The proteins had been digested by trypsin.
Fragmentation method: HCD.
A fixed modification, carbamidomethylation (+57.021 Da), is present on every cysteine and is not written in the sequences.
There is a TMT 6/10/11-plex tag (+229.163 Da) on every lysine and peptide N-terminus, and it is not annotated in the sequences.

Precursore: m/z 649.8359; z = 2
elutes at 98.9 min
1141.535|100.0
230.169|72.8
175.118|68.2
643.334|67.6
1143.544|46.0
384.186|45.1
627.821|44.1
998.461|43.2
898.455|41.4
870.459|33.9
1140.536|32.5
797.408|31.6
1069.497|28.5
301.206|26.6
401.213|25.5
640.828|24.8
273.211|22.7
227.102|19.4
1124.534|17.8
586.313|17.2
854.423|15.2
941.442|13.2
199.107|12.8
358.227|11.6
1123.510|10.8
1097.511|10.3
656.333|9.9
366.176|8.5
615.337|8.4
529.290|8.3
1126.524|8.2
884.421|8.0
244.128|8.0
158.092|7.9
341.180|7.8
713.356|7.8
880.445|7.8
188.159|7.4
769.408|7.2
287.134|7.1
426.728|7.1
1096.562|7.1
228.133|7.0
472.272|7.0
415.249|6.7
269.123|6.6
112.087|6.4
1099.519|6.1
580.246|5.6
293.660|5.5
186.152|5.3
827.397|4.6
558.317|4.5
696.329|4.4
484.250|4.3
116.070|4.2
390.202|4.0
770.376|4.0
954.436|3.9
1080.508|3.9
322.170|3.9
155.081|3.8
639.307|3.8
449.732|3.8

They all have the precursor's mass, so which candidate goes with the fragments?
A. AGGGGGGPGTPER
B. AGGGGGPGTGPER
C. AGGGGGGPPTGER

A: AGGGGGGPGTPER. b and y ions matched in the spectrum: 18 for A, 16 for B and 16 for C.

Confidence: very strong
Peaks accounted for: 230.169 [cleaved tag] | 175.118 [y1] | 643.334 [b7] | 384.186 [y3-NH3] | 998.461 [y12] | 898.455 [b10] | 870.459 [a10] | 797.408 [b9] | 301.206 [b1] | 401.213 [y3] | 640.828 [precursor-H2O++] | 273.211 [a1] | 227.102 [internal-PE] | 586.313 [b6] | 941.442 [y11] | 199.107 [internal-TP] | 358.227 [b2] | 656.333 [y6] | 615.337 [a7] | 529.290 [b5] | 884.421 [y10] | 158.092 [y1-NH3] | 713.356 [y7] | 880.445 [b10-H2O] | 769.408 [a9] | 287.134 [y2-NH3] | 472.272 [b4] | 415.249 [b3] | 269.123 [internal-GGGP] | 112.087 [imm(R-NH3)] | 827.397 [y9] | 558.317 [a6] | 696.329 [y7-NH3] | 484.250 [y4-H2O] | 770.376 [y8] | 155.081 [internal-GP] | 639.307 [y6-NH3]